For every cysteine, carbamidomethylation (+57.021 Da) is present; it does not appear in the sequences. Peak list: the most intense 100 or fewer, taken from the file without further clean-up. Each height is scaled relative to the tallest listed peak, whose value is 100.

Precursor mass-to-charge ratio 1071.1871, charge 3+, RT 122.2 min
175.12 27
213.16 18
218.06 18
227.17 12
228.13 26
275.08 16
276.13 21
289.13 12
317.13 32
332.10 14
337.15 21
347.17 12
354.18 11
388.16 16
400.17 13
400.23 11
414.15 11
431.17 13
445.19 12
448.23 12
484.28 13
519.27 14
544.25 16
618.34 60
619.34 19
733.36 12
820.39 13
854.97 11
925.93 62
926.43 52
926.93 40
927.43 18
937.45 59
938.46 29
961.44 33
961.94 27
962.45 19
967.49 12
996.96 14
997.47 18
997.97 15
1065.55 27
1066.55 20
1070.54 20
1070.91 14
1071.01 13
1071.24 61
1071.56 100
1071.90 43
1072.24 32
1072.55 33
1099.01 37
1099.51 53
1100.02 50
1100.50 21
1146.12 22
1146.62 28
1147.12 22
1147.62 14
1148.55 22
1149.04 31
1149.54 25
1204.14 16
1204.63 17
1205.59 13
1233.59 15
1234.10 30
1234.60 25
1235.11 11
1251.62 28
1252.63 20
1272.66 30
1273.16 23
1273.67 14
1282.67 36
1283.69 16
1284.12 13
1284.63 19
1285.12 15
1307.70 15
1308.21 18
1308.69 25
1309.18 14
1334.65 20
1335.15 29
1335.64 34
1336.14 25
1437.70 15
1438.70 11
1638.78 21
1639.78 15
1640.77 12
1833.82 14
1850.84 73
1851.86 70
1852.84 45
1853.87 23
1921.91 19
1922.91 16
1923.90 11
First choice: LNCGVTTGLVGFAAPDSNGEWKGFDVALCR
Confidence in the match: highly likely
Modifications: only the fixed ones; Chemical formula: C140H215N39O44S2; Calculated mass: 3210.5227 Da; Matched intensity: 57%; Backbone bonds with an ion: 21 of 29; Protein's organism: Ruegeria pomeroyi; Observed mass: 3210.539 Da; Order taken from the database: L1-N2, G8-L9, G11-F12, P15-D16, S17-N18, G19-E20, G23-F24, L28-C29
Labelled peaks:
* 175.12 = y1
* 213.16 = internal LV
* 218.06 = internal CG
* 228.13 = b2
* 275.08 = internal NC
* 276.13 = internal GFA
* 317.13 = internal CGV
* 332.10 = internal NCG
* 347.17 = internal GFAA
* 388.16 = b3
* 431.17 = internal NCGV
* 445.19 = b4
* 448.23 = y3
* 519.27 = y4
* 544.25 = b5
* 618.34 = y5
* 619.34 = y5 isotope
* 733.36 = y6
* 925.93 = y16++
* 926.43 = y16++ isotope
* 926.93 = y16++ 2nd isotope
* 927.43 = y16++ 3rd isotope
* 937.45 = y8
* 938.46 = y8 isotope
* 961.44 = y17++
* 961.94 = y17++ isotope
* 962.45 = y17++ 2nd isotope
* 996.96 = y18++
* 997.47 = y18++ isotope
* 997.97 = y18++ 2nd isotope
* 1065.55 = y9
* 1066.55 = y9 isotope
* 1099.01 = y20++
* 1099.51 = y20++ isotope
* 1100.02 = y20++ 2nd isotope
* 1148.55 = y21++
* 1149.04 = y21++ isotope
* 1149.54 = y21++ 2nd isotope
* 1233.59 = y23++
* 1251.62 = y10
* 1252.63 = y10 isotope
* 1284.12 = y24++
* 1334.65 = y25++
* 1335.15 = y25++ isotope
* 1437.70 = y12
* 1438.70 = y12 isotope
* 1638.78 = y14
* 1639.78 = y14 isotope
* 1833.82 = y16-NH3
* 1850.84 = y16
* 1851.86 = y16 isotope
* 1921.91 = y17
* 1922.91 = y17 isotope

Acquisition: The study's record names Alteromonas macleodii and Ruegeria pomeroyi DSS-3. Sample details: strain: DSS-3; material: cells; medium: glucose + acetate. Protein digestion was performed with trypsin. Tandem mass spectra were obtained on Orbitrap Fusion.